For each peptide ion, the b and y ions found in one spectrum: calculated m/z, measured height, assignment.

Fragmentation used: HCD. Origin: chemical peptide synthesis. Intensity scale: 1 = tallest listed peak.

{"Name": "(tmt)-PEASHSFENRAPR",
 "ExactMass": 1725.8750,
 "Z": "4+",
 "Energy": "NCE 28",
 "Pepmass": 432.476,
 "m_z": [175.119,272.172,307.180,343.209,371.701,371.856,376.200,400.867,419.716,424.546,445.236,456.266,462.232,485.911,488.752,493.251,499.310,518.262,527.303,557.281,557.772,600.797,613.353,614.335,636.316,700.837],
 "intensity": [0.020,0.040,0.430,0.030,0.020,0.340,0.130,0.090,0.120,0.140,0.210,0.210,0.030,0.010,1.000,0.030,0.020,0.010,0.170,0.210,0.220,0.060,0.010,0.220,0.020,0.010],
 "label": ["y1","y2","y5^2","y3","y6^2","y9^3","b5^2","y10^3","b6^2","y11^3","y7^2","b2","b10^3","b11^3","y8^2","b7^2","y4","b12^3","b3","y9^2","b8^2","y10^2","y5","b4","y11^2","y12^2"]}

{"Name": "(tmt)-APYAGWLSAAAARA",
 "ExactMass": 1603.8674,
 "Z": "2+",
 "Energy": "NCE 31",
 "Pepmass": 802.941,
 "m_z": [301.207,317.193,388.230,398.260,459.267,530.305,561.323,617.337,632.361,652.841,689.382,730.421,758.417,875.461,916.500,973.521,988.545,1044.558,1075.577,1146.615,1207.622,1217.652,1288.689,1304.675],
 "intensity": [1.000,0.010,0.020,0.030,0.020,0.040,0.080,0.090,0.110,0.120,0.060,0.080,0.170,0.100,0.040,0.140,0.060,0.120,0.020,0.030,0.040,0.030,0.030,0.820],
 "label": ["b1","y3","y4","b2","y5","y6","b3","y7","b4","y13^2","b5","y8","b13^2","b6","y9","y10","b7","y11","b8","b9","y12","b10","b11","y13"]}

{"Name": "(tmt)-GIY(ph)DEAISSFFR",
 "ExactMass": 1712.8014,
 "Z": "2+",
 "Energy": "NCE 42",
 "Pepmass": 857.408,
 "m_z": [175.119,287.192,322.187,400.276,469.256,556.288,643.305,758.332,827.441,887.375,956.484,958.412,1071.510],
 "intensity": [1.000,0.870,0.190,0.380,0.140,0.210,0.410,0.610,0.320,0.620,0.580,0.620,0.200],
 "label": ["y1","b1","y2","b2","y3","y4","b3","b4","y7","b5","y8","b6","y9"]}

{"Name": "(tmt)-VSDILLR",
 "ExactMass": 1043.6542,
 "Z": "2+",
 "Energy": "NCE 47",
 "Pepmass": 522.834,
 "m_z": [175.119,288.203,329.239,401.287,416.271,514.371,531.298,629.398,644.382,716.430,757.466],
 "intensity": [0.890,0.080,0.140,0.050,0.060,0.290,1.000,0.010,0.230,0.040,0.060],
 "label": ["y1","y2","b1","y3","b2","y4","b3","y5","b4","y6","b5"]}

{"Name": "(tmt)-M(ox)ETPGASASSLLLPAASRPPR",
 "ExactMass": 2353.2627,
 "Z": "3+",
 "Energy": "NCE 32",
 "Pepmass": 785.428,
 "m_z": [175.119,263.166,272.172,342.201,369.224,377.206,426.246,482.788,506.248,539.330,595.872,607.296,612.358,683.395,718.423,754.432,761.939,832.407,851.485,874.494,919.439,925.018,964.569,989.539,993.530,1077.653,1164.540,1390.708],
 "intensity": [0.160,0.020,0.040,0.020,0.260,0.060,0.400,0.120,0.060,0.060,0.040,0.230,0.030,0.030,0.050,0.090,0.060,0.110,1.000,0.530,0.060,0.200,0.180,0.190,0.160,0.070,0.060,0.060],
 "label": ["y1","y4^2","y2","y6^2","y3","b1","y8^2","y9^2","b2","y10^2","y11^2","b3","y5","y6","y14^2","y7","y15^2","b6","y8","y18^2","b7","y19^2","y9","y20^2","b18^2","y10","b10","b12"]}

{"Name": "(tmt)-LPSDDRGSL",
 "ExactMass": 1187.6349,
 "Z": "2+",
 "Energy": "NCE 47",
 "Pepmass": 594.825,
 "m_z": [132.102,219.134,276.155,343.254,432.257,440.307,457.251,485.761,527.339,529.277,547.283,642.366,662.310,749.342,757.393,846.395],
 "intensity": [0.170,0.120,0.020,1.000,0.500,0.030,0.040,0.020,0.110,0.020,0.680,0.260,0.040,0.070,0.150,0.320],
 "label": ["y1","y2","y3","b1","y4","b2","b6^2","b7^2","b3","b8^2","y5","b4","y6","y7","b5","y8"]}

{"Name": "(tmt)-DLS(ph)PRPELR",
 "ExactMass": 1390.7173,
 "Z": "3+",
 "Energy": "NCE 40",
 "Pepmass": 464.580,
 "m_z": [175.119,257.653,288.203,335.703,345.197,384.230,417.246,439.720,458.281,514.298],
 "intensity": [0.360,0.080,0.620,0.030,0.530,1.000,0.060,0.010,0.120,0.690],
 "label": ["y1","y4^2","y2","y5^2","b1","y6^2","y3","b5^2","b2","y4"]}

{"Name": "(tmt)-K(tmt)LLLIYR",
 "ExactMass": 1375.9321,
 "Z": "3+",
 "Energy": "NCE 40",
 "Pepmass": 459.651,
 "m_z": [175.119,294.218,338.182,350.760,407.302,451.266,463.844,520.386,564.350,601.917,677.434,790.519,813.596],
 "intensity": [1.000,0.320,0.100,0.470,0.990,0.100,0.810,0.090,0.220,0.060,0.200,0.180,0.060],
 "label": ["y1","b1^2","y2","b2^2","b3^2","y3","b4^2","b5^2","y4","b6^2","y5","y6","b3"]}

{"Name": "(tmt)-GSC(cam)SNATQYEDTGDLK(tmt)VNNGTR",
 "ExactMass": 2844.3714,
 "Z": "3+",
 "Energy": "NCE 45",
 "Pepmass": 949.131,
 "m_z": [175.119,287.192,333.188,374.224,447.231,534.254,561.274,565.846,621.286,660.342,702.394,735.329,806.366,907.414,1035.473,1130.684,1302.733,1403.780,1442.606],
 "intensity": [0.420,0.230,0.120,0.290,0.170,0.540,0.250,0.160,0.410,0.190,0.070,1.000,0.500,0.270,0.150,0.200,0.080,0.070,0.060],
 "label": ["y1","b1","y3","b2","y4","b3","y5","y8^2","b4","y6","y11^2","b5","b6","b7","b8","y8","y10","y11","b11"]}

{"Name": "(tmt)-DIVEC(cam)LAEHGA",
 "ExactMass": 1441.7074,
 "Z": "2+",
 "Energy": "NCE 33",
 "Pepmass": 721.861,
 "m_z": [147.076,284.135,345.197,413.178,458.281,484.215,557.350,597.299,648.826,677.337,686.392,757.330,846.423,886.372,959.507,1030.544,1159.587],
 "intensity": [0.020,1.000,0.330,0.120,0.310,0.070,0.360,0.030,0.330,0.160,0.470,0.030,0.640,0.020,0.430,0.520,0.670],
 "label": ["y2","y3","b1","y4","b2","y5","b3","y6","b9^2","b10^2","b4","y7","b5","y8","b6","b7","b8"]}

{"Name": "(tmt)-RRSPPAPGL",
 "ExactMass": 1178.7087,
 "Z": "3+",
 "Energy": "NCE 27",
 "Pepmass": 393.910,
 "m_z": [132.102,189.123,271.690,286.176,315.206,357.213,386.271,412.259,447.777,496.304,524.814,551.319],
 "intensity": [0.180,0.020,0.020,0.360,0.030,0.040,0.020,0.110,1.000,0.030,0.490,0.090],
 "label": ["y1","y2","b2^2","y3","b3^2","y4","b1","b5^2","b6^2","b7^2","b8^2","y6"]}

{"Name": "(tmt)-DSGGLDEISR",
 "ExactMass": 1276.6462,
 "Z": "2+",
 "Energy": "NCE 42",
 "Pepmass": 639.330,
 "m_z": [175.119,262.151,345.197,375.235,432.229,489.251,504.278,546.272,619.305,659.356,732.389,774.383,789.410,846.432,903.426,933.464,1016.510],
 "intensity": [0.820,0.190,0.450,0.390,0.110,0.120,0.810,0.460,0.070,0.240,0.020,1.000,0.030,0.080,0.500,0.470,0.020],
 "label": ["y1","y2","b1","y3","b2","b3","y4","b4","y5","b5","y6","b6","y7","y8","b7","y9","b8"]}

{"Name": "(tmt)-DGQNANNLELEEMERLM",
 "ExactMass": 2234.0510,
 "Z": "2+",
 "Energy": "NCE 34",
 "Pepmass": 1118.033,
 "m_z": [263.142,345.197,402.219,419.243,530.277,548.286,644.320,679.327,715.357,808.369,829.400,937.412,943.443,986.965,1043.507,1050.496,1056.527,1179.538,1185.570,1292.622,1298.654,1406.665,1427.696,1520.708,1556.739,1591.745,1705.788,1816.822,1890.868],
 "intensity": [0.020,1.000,0.050,0.120,0.070,0.030,0.080,0.090,0.060,0.090,0.060,0.040,0.080,0.080,0.030,0.110,0.050,0.060,0.090,0.030,0.030,0.020,0.030,0.030,0.020,0.030,0.020,0.010,0.170],
 "label": ["y2","b1","b2","y3","b3","y4","b4","y5","b5","y6","b6","y7","b7","b15^2","b16^2","y8","b8","y9","b9","y10","b10","y11","b11","y12","b12","y13","y14","b14","y16"]}